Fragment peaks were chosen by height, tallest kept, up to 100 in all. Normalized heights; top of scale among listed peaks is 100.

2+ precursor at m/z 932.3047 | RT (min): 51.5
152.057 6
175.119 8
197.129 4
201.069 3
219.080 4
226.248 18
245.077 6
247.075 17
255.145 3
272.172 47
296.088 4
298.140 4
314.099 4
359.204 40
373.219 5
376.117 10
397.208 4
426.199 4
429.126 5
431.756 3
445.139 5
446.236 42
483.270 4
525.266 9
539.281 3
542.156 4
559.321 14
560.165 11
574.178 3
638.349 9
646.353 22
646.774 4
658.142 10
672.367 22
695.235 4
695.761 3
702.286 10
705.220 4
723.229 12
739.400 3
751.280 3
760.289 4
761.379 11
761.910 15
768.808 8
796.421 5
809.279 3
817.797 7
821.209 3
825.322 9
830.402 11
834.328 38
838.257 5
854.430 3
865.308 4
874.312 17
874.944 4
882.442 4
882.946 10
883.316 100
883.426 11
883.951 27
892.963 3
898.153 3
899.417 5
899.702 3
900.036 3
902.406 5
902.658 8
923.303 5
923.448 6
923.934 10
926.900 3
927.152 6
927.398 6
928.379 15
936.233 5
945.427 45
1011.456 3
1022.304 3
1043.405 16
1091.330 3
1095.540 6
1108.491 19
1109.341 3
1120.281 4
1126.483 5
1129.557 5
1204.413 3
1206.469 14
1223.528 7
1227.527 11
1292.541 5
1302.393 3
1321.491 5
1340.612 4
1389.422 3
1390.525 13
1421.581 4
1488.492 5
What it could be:
1. MDES[+79.9663]DYDS[+79.9663]DSLSSPR (prob. 0.99)
Measured neutral mass: 1862.595 Da | Order not fixed by the main ion series: M1-D2
Interpreted peaks: parent-H3PO4++ at 883.316; y2 at 272.172; y9-H3PO4 at 945.427; y4 at 446.236; y3 at 359.204; y6 at 646.353; y10-H3PO4 at 1108.491; b2 at 247.075; y9 at 1043.405; y8 at 928.379; y5 at 559.321; y10 at 1206.469; y12-H3PO4 at 1390.525; b6-H3PO4 at 723.229; b5-H3PO4 at 560.165; y8-H3PO4 at 830.402; y7 at 761.379; b3 at 376.117; b5 at 658.142; y1 at 175.119; y11-H3PO4 at 1223.528; y14-H3PO4++ at 817.797; internal DE at 245.077; b4-H3PO4 at 445.139; y11 at 1321.491; b7-H3PO4 at 838.257; b7 at 936.233; parent-H2O++ at 923.303; y12 at 1488.492; a2 at 219.080; y13-H3PO4++ at 760.289; b9-H3PO4 at 1120.281; y13++ at 809.279; y12-H3PO4++ at 695.761; b6 at 821.209; y2-NH3 at 255.145

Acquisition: Sample: Arabidopsis thaliana. Experimental condition: strain: Col-0; genotype: wild type; material: root; treatment: abscisic acid (ABA); dose: 50 µM; time: 0 min; extract: phosphopeptide enrichment (HAMMOC). Protein cleavage by trypsin. Fragment spectra were generated by HCD and measured on Q Exactive.